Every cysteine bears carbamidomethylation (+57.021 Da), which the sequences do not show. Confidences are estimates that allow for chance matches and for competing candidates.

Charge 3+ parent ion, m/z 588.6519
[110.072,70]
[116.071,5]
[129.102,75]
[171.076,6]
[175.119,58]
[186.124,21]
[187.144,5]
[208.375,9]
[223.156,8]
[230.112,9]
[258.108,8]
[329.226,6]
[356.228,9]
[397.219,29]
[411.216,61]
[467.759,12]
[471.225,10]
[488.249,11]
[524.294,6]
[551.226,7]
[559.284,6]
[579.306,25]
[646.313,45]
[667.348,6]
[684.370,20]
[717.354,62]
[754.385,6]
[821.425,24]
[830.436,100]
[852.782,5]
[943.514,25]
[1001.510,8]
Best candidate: AGKVEAQHILASAPTDR - 99%
PTMs: none
Mass error: +0.7 ppm
Explained intensity: 74%
Backbone bonds with an ion: 10 of 16
Source protein: Pyrroline-5-carboxylate reductase 3 (PYCR3, Q53H96)
Protein's organism: Homo sapiens
Observed mass: 1762.934 Da
Peak assignments:
mz,ion
175.119,y_1
488.249,y_4
559.284,y_5
646.313,y_6
717.354,y_7
830.436,y_8
943.514,y_9
754.385,y_14++
356.228,b_4
684.370,b_7
821.425,b_8
411.216,b_8++
467.759,b_9++
524.294,b_10++
471.225,y_4-NH3
667.348,b_7-NH3
186.124,int. GK
230.112,int. ASA
110.072,imm H

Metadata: The biological source of the sample is Homo sapiens. Experimental condition: run type: fraction series; material: kidney cortex biopsy, pooled; fraction: gel slice 18. Digestion was done with trypsin. Instrument: Q Exactive HF.